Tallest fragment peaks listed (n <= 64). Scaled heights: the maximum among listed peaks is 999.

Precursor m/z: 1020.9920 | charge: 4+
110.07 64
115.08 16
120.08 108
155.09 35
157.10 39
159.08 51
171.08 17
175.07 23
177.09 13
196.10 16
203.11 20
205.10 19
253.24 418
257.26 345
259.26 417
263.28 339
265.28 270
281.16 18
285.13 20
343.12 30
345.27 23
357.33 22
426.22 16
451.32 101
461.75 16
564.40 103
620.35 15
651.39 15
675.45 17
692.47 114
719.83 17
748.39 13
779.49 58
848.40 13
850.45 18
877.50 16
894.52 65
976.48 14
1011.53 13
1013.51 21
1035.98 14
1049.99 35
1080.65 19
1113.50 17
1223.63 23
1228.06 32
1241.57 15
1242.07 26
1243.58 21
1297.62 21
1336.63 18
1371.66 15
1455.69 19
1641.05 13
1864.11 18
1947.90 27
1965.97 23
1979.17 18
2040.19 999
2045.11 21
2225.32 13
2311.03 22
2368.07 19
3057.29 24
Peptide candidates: no confident match
Precursor neutral mass: 4079.939 Da

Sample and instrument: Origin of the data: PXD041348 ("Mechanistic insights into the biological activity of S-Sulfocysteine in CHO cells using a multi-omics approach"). The sample derives from Cricetulus griseus. Recorded for this sample: run type: fraction series; strain: CHO-K1 GS; material: cells; extract: tryptic peptides, high pH reversed-phase fraction; fraction: fraction 3. Protein cleavage by trypsin. Recorded on timsTOF Pro.